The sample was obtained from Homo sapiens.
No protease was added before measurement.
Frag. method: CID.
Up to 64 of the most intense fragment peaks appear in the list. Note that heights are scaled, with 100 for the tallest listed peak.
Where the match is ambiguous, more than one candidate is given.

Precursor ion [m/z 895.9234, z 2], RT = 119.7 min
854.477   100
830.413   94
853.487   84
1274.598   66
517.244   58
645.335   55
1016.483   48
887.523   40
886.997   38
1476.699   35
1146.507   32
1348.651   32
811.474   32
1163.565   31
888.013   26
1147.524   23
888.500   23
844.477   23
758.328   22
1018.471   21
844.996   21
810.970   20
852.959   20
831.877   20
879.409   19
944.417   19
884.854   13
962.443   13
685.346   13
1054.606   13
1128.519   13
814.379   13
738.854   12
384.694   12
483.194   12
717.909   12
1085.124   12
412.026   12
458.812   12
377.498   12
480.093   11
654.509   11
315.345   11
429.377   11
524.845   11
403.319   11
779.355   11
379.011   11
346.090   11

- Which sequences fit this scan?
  {"WQQGQFWGQKPWSQ": "99%"}

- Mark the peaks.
  483.19: b4-NH3, 517.24: y4, 645.34: y5, 738.85: y12²⁺, 758.33: b6-NH3, 814.38: b13-NH3²⁺, 830.41: y7, 944.42: b7-NH3, 1016.48: y8, 1018.47: b8, 1128.52: b9-H2O, 1146.51: b9, 1163.57: y9, 1274.60: b10, 1348.65: y11, 1476.70: y12

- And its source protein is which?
  Heterogeneous nuclear ribonucleoprotein U (HNRNPU, Q00839), residues 805 to 818.

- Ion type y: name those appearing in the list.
  y4, y5, y7, y8, y9, y11 and y12.

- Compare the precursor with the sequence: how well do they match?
  The deviation from the calculated m/z of 895.9235 is -0.1 ppm.